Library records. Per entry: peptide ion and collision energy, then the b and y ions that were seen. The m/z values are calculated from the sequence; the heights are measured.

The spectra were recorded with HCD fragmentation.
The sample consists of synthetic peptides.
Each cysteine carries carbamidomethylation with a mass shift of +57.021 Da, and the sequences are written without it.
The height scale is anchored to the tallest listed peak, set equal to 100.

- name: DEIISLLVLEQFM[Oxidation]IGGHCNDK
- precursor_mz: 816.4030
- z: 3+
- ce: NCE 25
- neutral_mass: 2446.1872
Product m/z  rel. int.  Ion
147.113  7  y_1
245.077  54  b_2
358.161  46  b_3
471.245  11  b_4
558.277  4  b_5
671.361  2  b_6
726.306  11  y_12++
782.848  24  y_13++
787.315  11  y_7
832.382  37  y_14++
883.513  2  b_8
888.924  43  y_15++
900.399  4  y_8
945.466  30  y_16++
988.982  100  y_17++
1036.513  2  b_18++
1045.524  85  y_18++
1102.066  24  y_19++
1451.604  2  y_12
END

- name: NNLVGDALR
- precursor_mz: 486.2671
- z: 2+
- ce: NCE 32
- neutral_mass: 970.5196
Product m/z  rel. int.  Ion
175.119  11  y_1
229.093  73  b_2
288.203  2  y_2
342.177  38  b_3
359.240  30  y_3
474.267  6  y_4
531.289  100  y_5
630.357  88  y_6
743.441  32  y_7
857.484  1  y_8
END

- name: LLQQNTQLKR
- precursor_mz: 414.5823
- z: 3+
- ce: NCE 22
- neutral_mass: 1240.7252
Product m/z  rel. int.  Ion
175.119  3  y_1
227.175  20  b_2
303.214  2  y_2
323.206  2  y_5++
355.234  2  b_3
380.227  5  y_6++
416.298  3  y_3
444.257  18  y_7++
508.286  100  y_8++
544.357  2  y_4
564.828  47  y_9++
645.404  2  y_5
759.447  3  y_6
887.506  2  y_7
END

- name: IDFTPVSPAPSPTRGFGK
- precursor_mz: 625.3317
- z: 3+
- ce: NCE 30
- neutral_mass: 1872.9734
Product m/z  rel. int.  Ion
147.113  4  y_1
176.105  2  y_3++
204.134  3  y_2
229.118  25  b_2
376.187  11  b_3
381.716  3  y_7++
473.759  21  y_9++
477.234  9  b_4
509.277  5  y_10++
557.804  21  y_11++
601.320  46  y_12++
650.854  6  y_13++
699.380  100  y_14++
749.904  19  y_15++
762.426  7  y_7
823.438  12  y_16++
849.458  4  y_8
880.952  11  y_17++
946.510  27  y_9
1017.548  4  y_10
1114.600  29  y_11
1201.632  12  y_12
1300.701  1  y_13
END

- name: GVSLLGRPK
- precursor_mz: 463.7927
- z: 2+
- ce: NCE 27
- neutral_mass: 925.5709
Product m/z  rel. int.  Ion
147.113  2  y_1
157.097  34  b_2
244.129  29  b_3
244.166  10  y_2
285.690  7  y_5++
342.232  10  y_6++
357.213  13  b_4
385.748  76  y_7++
400.267  4  y_3
435.282  4  y_8++
457.288  96  y_4
470.297  4  b_5
527.319  3  b_6
570.372  100  y_5
683.456  31  y_6
770.488  85  y_7
END

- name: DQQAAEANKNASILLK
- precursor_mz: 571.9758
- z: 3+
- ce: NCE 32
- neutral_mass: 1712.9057
Product m/z  rel. int.  Ion
147.113  38  y_1
244.093  79  b_2
260.197  39  y_2
372.151  18  b_3
373.281  19  y_3
443.188  3  b_4
443.790  3  y_8++
486.365  8  y_4
500.811  10  y_9++
536.330  33  y_10++
573.397  20  y_5
600.851  28  y_11++
636.370  67  y_12++
644.434  20  y_6
671.888  100  y_13++
735.917  58  y_14++
758.477  39  y_7
886.572  16  y_8
1000.615  18  y_9
1071.652  16  y_10
1200.695  6  y_11
1271.732  8  y_12
END

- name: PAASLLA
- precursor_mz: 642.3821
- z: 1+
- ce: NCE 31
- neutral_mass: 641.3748
Product m/z  rel. int.  Ion
169.097  38  b_2
240.134  99  b_3
327.166  84  b_4
440.250  100  b_5
553.334  44  b_6
END

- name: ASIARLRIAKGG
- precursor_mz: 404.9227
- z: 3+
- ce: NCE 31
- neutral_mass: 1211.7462
Product m/z  rel. int.  Ion
131.081  17  y_3++
133.061  31  y_2
159.076  15  b_2
261.156  7  y_3
272.160  19  b_3
384.746  11  b_7++
471.304  19  y_9++
476.806  11  b_9++
527.846  37  y_10++
540.854  57  b_10++
571.362  100  y_11++
END

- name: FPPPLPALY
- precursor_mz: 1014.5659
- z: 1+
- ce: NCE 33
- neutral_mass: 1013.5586
Product m/z  rel. int.  Ion
245.128  26  b_2
295.165  5  y_2
342.181  12  b_3
439.234  5  b_4
463.255  22  y_4
552.318  30  b_5
576.339  2  y_5
673.392  6  y_6
720.408  5  b_7
770.445  100  y_7
833.492  10  b_8
867.497  35  y_8
END

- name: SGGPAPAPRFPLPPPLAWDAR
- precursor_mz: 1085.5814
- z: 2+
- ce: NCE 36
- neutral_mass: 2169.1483
Product m/z  rel. int.  Ion
175.119  19  y_1
246.156  100  y_2
299.135  3  b_4
361.183  3  y_3
370.172  5  b_5
538.262  3  b_7
547.262  3  y_4
623.341  5  b_13++
671.867  8  b_14++
791.416  8  b_9
828.436  3  y_7
900.999  8  y_16++
925.489  8  y_8
938.484  5  b_10
985.044  3  y_18++
1022.542  24  y_9
1148.621  32  b_12
1232.679  19  y_11
1245.674  3  b_13
1379.747  11  y_12
1925.007  27  b_19
END

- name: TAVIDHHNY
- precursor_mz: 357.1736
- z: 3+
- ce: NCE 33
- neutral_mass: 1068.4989
Product m/z  rel. int.  Ion
173.092  44  b_2
182.081  47  y_1
285.625  5  y_4++
296.124  14  y_2
343.138  5  y_5++
399.680  11  y_6++
433.183  100  y_3
449.214  7  y_7++
570.242  43  y_4
685.269  39  y_5
798.353  25  y_6
END

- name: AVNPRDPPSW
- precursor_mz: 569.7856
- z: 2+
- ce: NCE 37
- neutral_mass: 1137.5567
Product m/z  rel. int.  Ion
171.113  42  b_2
205.097  32  y_1
285.156  8  b_3
292.129  12  y_2
327.172  2  b_6++
375.698  3  b_7++
389.182  15  y_3
427.711  1  y_7++
486.235  38  y_4
538.310  9  b_5
601.262  3  y_5
653.337  59  b_6
750.389  21  b_7
757.363  7  y_6
854.416  100  y_7
934.474  25  b_9
968.458  72  y_8
1067.527  1  y_9
END